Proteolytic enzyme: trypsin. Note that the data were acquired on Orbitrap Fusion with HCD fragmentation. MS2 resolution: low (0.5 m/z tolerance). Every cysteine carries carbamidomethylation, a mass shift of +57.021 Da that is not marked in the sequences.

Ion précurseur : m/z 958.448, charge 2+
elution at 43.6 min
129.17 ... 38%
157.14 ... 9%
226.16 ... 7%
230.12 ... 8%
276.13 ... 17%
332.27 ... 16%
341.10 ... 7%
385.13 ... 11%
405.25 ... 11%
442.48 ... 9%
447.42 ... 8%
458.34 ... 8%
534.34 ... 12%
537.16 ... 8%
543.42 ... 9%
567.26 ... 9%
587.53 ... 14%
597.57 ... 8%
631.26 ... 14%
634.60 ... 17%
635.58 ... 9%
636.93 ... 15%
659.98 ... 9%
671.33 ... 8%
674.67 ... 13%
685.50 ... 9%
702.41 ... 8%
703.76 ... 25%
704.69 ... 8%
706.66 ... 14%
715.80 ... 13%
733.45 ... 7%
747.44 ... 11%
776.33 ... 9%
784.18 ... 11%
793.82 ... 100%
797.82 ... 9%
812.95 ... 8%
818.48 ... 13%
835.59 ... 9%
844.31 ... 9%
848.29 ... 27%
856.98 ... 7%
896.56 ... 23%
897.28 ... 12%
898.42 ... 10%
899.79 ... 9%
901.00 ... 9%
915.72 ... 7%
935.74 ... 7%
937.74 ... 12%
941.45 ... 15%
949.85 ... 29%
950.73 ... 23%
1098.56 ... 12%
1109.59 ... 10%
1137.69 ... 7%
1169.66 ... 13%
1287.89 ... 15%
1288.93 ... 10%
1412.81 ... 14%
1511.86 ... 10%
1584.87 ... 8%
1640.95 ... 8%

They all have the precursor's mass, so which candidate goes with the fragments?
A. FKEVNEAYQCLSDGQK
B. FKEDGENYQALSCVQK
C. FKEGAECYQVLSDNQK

Answer: A
Matched b and y ions by option: 17 for A, 6 for B and 7 for C.

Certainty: 0.99
Ion assignments: y3 (332.27); y4 (447.42); y5 (534.34); y9 (1098.56); y10 (1169.66); y12 (1412.81); y13 (1511.86); y14 (1640.95); b2 (276.13); b3 (405.25); b6 (747.44); b7 (818.48); b9 (1109.59); b13 (1584.87); y1-H2O (129.17); p-H2O 2+ (949.85)